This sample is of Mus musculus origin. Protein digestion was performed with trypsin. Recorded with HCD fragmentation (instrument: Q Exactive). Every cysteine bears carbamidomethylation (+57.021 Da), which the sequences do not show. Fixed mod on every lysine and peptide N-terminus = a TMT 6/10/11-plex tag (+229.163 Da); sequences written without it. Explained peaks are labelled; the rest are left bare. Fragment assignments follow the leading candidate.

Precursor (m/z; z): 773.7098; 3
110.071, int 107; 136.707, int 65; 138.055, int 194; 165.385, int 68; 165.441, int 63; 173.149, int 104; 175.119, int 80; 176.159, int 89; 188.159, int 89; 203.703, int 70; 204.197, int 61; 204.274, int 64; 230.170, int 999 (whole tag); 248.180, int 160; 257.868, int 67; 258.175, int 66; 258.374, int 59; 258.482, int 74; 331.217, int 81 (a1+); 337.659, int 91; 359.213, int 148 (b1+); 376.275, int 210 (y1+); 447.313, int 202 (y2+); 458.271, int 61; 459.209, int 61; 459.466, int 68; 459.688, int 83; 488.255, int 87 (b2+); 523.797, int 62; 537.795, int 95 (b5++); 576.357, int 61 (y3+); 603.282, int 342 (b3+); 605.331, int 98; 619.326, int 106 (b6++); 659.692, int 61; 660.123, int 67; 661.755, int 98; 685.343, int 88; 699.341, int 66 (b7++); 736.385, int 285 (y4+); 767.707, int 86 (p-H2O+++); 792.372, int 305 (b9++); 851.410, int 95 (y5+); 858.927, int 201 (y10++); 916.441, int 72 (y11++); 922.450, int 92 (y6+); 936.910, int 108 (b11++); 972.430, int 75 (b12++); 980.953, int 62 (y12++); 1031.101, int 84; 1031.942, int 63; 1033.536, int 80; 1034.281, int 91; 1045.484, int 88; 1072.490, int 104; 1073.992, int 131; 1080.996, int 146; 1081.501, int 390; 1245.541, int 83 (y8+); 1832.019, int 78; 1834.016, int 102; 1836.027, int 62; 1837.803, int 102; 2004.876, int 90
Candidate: EEDNKYCADCEAK
Confidence in the match: 0.99
Also possible: n/a
Molecular formula: C88[13C]12H158N21[15N]3O34S2 | Monoisotopic mass: 2318.1127 Da | Error: -2.2 ppm | Backbone bonds with an ion: 11 of 12 | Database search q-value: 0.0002 | Protein's organism: Mus musculus | Order not fixed by the main ion series: N4-K5